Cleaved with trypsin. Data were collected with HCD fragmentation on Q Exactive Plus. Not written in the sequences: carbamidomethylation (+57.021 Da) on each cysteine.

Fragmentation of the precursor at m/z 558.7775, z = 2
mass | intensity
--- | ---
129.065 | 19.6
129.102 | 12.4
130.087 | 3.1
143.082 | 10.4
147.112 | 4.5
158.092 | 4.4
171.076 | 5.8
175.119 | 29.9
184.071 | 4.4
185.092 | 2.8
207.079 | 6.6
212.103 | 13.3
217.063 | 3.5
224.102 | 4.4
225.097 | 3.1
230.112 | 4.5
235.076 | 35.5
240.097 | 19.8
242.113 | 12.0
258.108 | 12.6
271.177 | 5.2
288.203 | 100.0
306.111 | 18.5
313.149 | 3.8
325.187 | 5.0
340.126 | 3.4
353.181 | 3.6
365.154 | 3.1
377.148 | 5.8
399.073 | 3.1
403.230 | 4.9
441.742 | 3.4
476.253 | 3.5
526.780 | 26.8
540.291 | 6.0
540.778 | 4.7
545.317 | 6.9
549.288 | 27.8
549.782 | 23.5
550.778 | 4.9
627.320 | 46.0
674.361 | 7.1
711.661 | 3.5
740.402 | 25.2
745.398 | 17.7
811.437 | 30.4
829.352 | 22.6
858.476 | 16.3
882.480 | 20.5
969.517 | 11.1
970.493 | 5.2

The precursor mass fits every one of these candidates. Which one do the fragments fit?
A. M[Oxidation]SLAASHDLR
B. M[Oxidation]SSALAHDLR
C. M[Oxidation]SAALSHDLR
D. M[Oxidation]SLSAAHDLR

C fits best. In terms of matched b and y ions, the counts are 10 for A, 9 for B, 14 for C and 9 for D.

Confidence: 0.99
Labelled peaks: 143.082 int(AA), 158.092 y1-NH3, 171.076 b2-CH4SO, 175.119 y1, 207.079 a2, 212.103 int(SAA-H2O), 217.063 b2-H2O, 225.097 int(SH), 230.112 int(SAA), 235.076 b2, 242.113 b3-CH4SO, 271.177 y2-NH3, 288.203 y2, 306.111 b3, 313.149 b4-CH4SO, 340.126 int(SHD), 377.148 b4, 403.230 y3, 441.742 y8^2, 476.253 y9-H2O^2, 526.780 precursor-CH4SO^2, 540.291 y4, 627.320 y5, 740.402 y6, 811.437 y7, 829.352 b8, 882.480 y8, 969.517 y9